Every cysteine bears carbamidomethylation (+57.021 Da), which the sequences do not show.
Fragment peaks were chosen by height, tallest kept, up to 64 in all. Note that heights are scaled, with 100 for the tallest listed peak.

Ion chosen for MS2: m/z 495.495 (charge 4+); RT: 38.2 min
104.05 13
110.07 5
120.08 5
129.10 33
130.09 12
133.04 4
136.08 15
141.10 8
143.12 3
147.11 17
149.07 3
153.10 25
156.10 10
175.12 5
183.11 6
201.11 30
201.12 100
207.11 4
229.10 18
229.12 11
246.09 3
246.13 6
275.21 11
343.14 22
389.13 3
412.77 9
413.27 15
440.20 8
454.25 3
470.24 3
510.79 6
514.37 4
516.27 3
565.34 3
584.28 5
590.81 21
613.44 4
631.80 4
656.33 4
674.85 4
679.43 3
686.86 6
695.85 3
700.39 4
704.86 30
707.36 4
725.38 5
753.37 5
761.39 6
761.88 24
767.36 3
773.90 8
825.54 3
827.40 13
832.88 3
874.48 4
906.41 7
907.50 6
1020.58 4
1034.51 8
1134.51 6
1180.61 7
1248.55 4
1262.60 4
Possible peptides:
1. DIPMNPMCIYRSPEKK (prob. 0.99)
Formula: C85H139N23O25S3
Calculated mass: 1977.9475 Da
Explained intensity: 68%
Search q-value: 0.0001
Protein match: Antithrombin-III (SERPINC1, P01008)
Stretches of unproven order: D1-I2, Y10-E14
Fragment ions: immonium M at 104.05, y1-H2O at 129.10, y1-NH3 at 130.09, immonium C(cam) at 133.04, immonium Y at 136.08, y1 at 147.11, int PM-CO at 201.11, a2 at 201.12, int PM at 229.10, b2 at 229.12, int MN at 246.09, y2 at 275.21, int PMN at 343.14, int PMC at 389.13, int PMNP at 440.20, y7 2+ at 454.25, y11 3+ at 470.24, y8 2+ at 510.79, y14 3+ at 584.28, y9 2+ at 590.81, y10 2+ at 656.33, y11-H2O 2+ at 695.85, y11 2+ at 704.86, y12-NH3 2+ at 753.37, y12 2+ at 761.88, y13 2+ at 827.40, y7 at 907.50, y8 at 1020.58, y9 at 1180.61

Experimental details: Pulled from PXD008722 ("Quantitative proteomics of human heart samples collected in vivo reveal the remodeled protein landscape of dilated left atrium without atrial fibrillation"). Material from Homo sapiens was analysed. The sample: material: right atrium biopsy; clinical group: mitral valve regurgitation; fraction: 5. Protein cleavage by trypsin. Instrument: Q Exactive (fragmentation by HCD).